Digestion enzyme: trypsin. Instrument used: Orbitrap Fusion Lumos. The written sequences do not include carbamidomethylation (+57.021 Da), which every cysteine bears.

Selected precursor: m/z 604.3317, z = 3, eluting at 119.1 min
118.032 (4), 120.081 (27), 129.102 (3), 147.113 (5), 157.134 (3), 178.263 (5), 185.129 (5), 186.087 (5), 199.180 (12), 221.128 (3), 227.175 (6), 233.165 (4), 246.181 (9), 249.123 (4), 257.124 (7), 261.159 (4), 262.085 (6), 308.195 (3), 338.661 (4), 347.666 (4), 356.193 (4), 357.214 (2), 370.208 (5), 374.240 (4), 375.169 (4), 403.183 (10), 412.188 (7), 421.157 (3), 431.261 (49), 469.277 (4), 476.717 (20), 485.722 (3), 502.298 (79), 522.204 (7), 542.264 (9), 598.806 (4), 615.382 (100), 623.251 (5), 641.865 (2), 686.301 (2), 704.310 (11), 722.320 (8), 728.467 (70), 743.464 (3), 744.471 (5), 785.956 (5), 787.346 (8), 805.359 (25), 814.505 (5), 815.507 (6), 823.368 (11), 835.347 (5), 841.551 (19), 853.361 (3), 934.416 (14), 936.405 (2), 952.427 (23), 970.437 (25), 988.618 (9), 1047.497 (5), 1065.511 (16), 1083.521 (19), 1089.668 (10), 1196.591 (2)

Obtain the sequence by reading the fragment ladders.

The 3+ precursor ion, m/z 604.3317, has neutral mass 1809.973 Da.

y ions, from the C-terminus, starting at water plus a proton (19.018):
y1 147.113: +128.095 = K
y2 246.181: +99.068 = V
y3 374.240: +128.059 = Q
y4 431.261: +57.021 = G
y5 502.298: +71.037 = A
y6 615.382: +113.084 = L/I
y7 728.467: +113.085 = L/I
y8 841.551: +113.084 = L/I
y9 988.618: +147.067 = F
y10 1089.668: +101.050 = T
Difference between MH+ and the last y ion: 721.31 = an open gap

b series (read from the N-terminus; start 1.007, a proton):
b2 262.085: +261.078 = a mass that would fit C(+57.02) + T, or M(+15.99) + N
b3 375.169: +113.084 = L/I
b4 522.204: +147.035 = M(+15.99)
b5 623.251: +101.047 = T
b6 722.320: +99.069 = V
b7 823.368: +101.048 = T
b8 970.437: +147.069 = F
b9 1083.521: +113.084 = L/I

From these steps alone: [261.078 Da]LM(+15.99)TVTFLLLAGQVK. L is written for L/I.

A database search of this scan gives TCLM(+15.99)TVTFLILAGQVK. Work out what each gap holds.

261.078 Da is TC(+57.02), whose residues add up to 261.078.
The peptide's calculated mass is 1809.973 Da.

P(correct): 99%
What each peak is: 615.382: y6; 502.298: y5; 728.467: y7; 431.261: y4; 120.081: F immonium; 805.359: b7-18; 970.437: b8; 952.427: b8-18; 1083.521: b9; 841.551: y8; 1065.511: b9-18; 199.180: int(LI-28); 704.310: b6-18; 823.368: b7; 1089.668: y10; 246.181: y2; 988.618: y9; 722.320: b6; 257.124: int(AGQ); 522.204: b4; 227.175: int(LI); 262.085: b2; 370.208: int(LAGQ); 186.087: int(GQ); 185.129: int(LA); 623.251: b5; 147.113: y1; 374.240: y3; 233.165: int(FL-28); 356.193: int(AGQV); 261.159: int(FL); 375.169: b3; 249.123: int(TF); 157.134: int(LA-28); 129.102: y1-18; 221.128: int(TF-28); 308.195: y6^2; 421.157: int(CLM(+15.99)); 357.214: y3-17